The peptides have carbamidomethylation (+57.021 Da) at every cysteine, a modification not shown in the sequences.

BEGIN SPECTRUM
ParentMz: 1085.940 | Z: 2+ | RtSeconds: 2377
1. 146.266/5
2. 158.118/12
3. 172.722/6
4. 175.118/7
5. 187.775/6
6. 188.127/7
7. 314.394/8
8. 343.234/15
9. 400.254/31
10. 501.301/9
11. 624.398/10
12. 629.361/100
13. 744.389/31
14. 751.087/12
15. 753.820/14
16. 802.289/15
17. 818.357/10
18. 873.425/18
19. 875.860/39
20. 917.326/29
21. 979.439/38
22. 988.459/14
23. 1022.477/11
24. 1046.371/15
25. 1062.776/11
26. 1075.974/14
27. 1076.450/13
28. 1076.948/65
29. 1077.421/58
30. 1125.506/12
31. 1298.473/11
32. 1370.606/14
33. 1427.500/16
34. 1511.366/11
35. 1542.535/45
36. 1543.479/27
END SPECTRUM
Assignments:
m/z 343.23: y3
m/z 400.25: y4
m/z 501.30: y5
m/z 629.36: y7
m/z 744.39: y8
m/z 753.82: y14(2+)
m/z 802.29: b7
m/z 818.36: y15(2+)
m/z 873.43: y9
m/z 875.86: y16(2+)
m/z 917.33: b8
m/z 988.46: y10
m/z 1046.37: b9
m/z 1076.95: precursor-H2O(2+)
m/z 1077.42: precursor-NH3(2+)
m/z 1125.51: y11
m/z 1298.47: b11
m/z 1427.50: b12
m/z 1542.54: b13
Plausible peptides:
- FASDDEHDEHDEN(deam)GATGPVK 99%
Mods: deamidation on N13
Bonds covered: 13 of 19
Source protein: Lupus La protein (SSB, P05455)
Protein's organism: Homo sapiens
Stretches of unproven order: F1-D4, G14-A15, P18-K20

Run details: The sample is from Homo sapiens. Conditions of this sample: run type: fraction series; strain: HEK293; material: cells; dose: 250 µg peptide; fraction: 01. The protease here was trypsin. How were the ions fragmented? By HCD.